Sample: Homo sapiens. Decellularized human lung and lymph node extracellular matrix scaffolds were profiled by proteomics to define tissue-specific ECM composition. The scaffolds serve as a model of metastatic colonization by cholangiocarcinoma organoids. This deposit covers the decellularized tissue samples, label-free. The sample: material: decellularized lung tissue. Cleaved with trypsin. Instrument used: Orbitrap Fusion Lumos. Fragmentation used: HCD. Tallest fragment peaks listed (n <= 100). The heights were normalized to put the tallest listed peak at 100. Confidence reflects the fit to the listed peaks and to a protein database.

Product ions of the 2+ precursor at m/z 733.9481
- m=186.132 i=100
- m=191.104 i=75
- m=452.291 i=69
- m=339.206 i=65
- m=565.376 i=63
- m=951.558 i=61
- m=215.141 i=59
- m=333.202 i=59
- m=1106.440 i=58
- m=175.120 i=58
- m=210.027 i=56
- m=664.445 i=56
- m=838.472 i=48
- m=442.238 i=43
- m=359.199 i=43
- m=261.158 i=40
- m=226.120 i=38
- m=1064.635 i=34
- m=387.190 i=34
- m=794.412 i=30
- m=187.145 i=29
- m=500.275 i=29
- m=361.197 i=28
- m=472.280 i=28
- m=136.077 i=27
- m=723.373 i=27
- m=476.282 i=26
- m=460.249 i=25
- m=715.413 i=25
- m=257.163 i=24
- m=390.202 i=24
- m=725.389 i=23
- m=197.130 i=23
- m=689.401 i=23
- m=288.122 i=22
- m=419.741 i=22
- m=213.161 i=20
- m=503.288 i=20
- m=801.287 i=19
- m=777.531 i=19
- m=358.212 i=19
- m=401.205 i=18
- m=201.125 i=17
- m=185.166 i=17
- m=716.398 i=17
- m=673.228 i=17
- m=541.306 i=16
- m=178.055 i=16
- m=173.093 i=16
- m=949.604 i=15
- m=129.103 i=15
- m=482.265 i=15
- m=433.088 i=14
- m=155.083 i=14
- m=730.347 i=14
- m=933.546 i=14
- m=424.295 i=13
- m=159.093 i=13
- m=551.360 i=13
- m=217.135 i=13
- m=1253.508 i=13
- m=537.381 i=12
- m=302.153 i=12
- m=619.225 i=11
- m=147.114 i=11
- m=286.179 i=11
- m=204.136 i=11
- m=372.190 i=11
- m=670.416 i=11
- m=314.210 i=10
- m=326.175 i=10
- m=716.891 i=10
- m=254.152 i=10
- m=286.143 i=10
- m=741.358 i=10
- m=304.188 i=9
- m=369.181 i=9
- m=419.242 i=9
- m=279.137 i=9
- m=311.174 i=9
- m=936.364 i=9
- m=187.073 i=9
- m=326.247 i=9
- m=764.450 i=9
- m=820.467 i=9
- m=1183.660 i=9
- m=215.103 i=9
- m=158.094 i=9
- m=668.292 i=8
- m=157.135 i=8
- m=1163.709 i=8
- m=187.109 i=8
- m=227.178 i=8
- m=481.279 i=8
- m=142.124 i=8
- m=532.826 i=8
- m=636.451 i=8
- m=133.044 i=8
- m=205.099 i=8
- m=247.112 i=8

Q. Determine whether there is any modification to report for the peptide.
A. No reportable modification.

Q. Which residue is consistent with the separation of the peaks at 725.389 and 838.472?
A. Between the peaks lies a gap of 113.083, matching leucine or isoleucine (L/I), for which the residue mass is 113.084.

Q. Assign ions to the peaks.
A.
y2 +TA: 191.104
y3 +L: 304.188
b2 +IT: 215.141
b4 +EG: 401.205
b5 +V: 500.275
b7 +PQ: 725.389
b8 +L: 838.472
b9 +L: 951.558
b10 +I: 1064.635
b11 +V: 1163.709
y2-H2O: 173.093
y3-H2O: 286.179
b2-H2O: 197.130
b3-H2O: 326.175
b5-H2O: 482.265
b8-H2O: 820.467
b9-H2O: 933.546
a2: 187.145
a5: 472.280
internal GVP: 254.152
internal EGV: 286.143
internal TEG: 288.122
internal VLT: 314.210
internal LIV: 326.247
internal PQL: 339.206
internal TEGV: 387.190
internal PQLL: 452.291
internal PQLLI: 565.376
internal PQLLIV: 664.445

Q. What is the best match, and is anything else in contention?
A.
#1 ITEGVPQLLIVLTA: confident, 99%

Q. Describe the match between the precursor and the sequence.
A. Referenced to the computed m/z of 733.9451, the error is +4.1 ppm.